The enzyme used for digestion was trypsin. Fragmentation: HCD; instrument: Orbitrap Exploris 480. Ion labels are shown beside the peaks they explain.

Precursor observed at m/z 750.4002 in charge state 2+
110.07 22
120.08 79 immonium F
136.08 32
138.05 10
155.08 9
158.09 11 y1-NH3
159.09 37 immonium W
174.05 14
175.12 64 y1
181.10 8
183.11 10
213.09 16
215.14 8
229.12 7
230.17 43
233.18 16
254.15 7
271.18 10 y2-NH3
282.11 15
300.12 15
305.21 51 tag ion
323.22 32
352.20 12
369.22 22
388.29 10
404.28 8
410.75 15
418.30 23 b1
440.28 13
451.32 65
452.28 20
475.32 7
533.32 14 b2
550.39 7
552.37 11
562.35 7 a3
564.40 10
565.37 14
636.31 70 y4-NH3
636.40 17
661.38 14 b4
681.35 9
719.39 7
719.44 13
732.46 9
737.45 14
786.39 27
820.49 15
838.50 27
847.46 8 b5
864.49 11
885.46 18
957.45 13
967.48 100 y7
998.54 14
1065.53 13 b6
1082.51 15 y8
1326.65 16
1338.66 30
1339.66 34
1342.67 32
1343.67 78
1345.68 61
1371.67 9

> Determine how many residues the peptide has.
9 residues.

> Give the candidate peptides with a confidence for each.
1) (+304.21)-LDGAWW(+31.99)FLR, fairly high

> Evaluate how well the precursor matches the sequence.
Calculated m/z 750.4019 implies an error of -2.3 ppm.

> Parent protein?
Tubulointerstitial nephritis antigen-like (TINAGL1, Q9GZM7), residues 275 to 283.

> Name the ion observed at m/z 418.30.
m/z 418.30 is b1: the first residue (L), charge 1+.

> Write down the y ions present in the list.
y1, y7 and y8.